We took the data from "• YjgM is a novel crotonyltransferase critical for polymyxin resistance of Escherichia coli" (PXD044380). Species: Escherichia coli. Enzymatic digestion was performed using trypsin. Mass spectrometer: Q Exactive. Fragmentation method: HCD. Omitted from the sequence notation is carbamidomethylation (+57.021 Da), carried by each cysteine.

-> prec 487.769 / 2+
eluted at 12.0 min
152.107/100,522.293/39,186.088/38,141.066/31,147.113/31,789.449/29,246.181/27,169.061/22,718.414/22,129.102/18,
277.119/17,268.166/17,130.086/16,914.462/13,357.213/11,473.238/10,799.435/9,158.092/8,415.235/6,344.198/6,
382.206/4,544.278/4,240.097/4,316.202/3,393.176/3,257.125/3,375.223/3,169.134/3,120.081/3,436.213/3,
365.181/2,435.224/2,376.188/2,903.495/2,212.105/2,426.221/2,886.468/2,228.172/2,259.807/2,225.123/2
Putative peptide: ANAK(cr)FEVK
Match probability: 0.99
Modifications: crotonylation on K4; Matched intensity: 67%; Bond coverage: 7 of 7; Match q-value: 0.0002; Precursor neutral mass: 973.523 Da
Annotation: 522.29 -> y4, 186.09 -> b2, 147.11 -> y1, 789.45 -> y6, 246.18 -> y2, 169.06 -> b2-NH3, 718.41 -> y5, 129.10 -> y1-H2O, 277.12 -> int FE, 268.17 -> int AK(cr), 130.09 -> y1-NH3, 357.21 -> y3-H2O, 473.24 -> int K(cr)FE, 158.09 -> a2, 415.24 -> int AK(cr)F, 344.20 -> int K(cr)F, 382.21 -> int NAK(cr), 544.28 -> int AK(cr)FE, 240.10 -> b3-NH3, 316.20 -> int K(cr)F-CO, 257.13 -> b3, 375.22 -> y3, 120.08 -> immonium F, 365.18 -> b6 2+, 376.19 -> int FEV, 903.50 -> y7, 886.47 -> y7-NH3, 228.17 -> y2-H2O